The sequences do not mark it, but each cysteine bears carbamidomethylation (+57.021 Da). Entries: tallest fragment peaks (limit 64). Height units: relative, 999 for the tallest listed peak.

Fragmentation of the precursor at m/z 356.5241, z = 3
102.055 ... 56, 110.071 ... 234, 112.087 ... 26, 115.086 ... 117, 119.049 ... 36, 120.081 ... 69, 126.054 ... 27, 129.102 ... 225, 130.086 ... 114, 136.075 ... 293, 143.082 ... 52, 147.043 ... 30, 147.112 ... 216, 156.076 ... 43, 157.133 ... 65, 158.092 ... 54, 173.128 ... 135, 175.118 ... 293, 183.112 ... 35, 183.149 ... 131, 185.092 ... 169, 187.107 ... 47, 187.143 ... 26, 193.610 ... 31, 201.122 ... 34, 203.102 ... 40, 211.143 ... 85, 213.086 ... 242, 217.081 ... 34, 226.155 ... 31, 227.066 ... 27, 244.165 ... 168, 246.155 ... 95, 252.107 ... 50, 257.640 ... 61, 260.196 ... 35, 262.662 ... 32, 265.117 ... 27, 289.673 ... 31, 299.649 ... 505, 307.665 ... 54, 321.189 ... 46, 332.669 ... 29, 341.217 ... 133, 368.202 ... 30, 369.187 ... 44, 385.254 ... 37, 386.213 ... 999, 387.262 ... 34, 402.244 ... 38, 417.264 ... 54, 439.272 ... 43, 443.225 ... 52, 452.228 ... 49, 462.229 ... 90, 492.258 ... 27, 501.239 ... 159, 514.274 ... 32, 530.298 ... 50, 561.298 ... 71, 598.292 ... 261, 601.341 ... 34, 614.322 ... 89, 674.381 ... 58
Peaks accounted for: [(175.118, "y1"), (246.155, "y2"), (462.229, "y4"), (561.298, "y5"), (674.381, "y6"), (143.082, "b2"), (158.092, "y1-NH3"), (115.086, "a2"), (102.055, "E immonium"), (110.071, "H immonium"), (112.087, "R-NH3 immonium")]
Call: AANHLVSEAR (fairly high)
Modifications: none; Molecular formula: C44H74N16O15; Monoisotopic mass: 1066.5520 Da; Mass error: -1.4 ppm; Intensity explained: 18%; Cleavages seen: 6 of 9; Precursor neutral mass: 1066.550 Da; Peptide ends: one end was not made by the enzyme; Order taken from the database: N3-H4, S7-E8

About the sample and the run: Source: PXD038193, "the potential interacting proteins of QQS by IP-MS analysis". In terms of species, the sample is from Arabidopsis thaliana. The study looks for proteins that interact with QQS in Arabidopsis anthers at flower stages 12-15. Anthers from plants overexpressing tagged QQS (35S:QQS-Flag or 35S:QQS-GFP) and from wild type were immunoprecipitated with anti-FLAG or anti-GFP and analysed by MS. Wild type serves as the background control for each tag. The sample: material: anthers; time: flower stage 12-15; genotype: wild type; extract: anti-FLAG immunoprecipitation. Proteins were subjected to digestion with trypsin. Acquisition details: instrument LTQ, fragmentation HCD.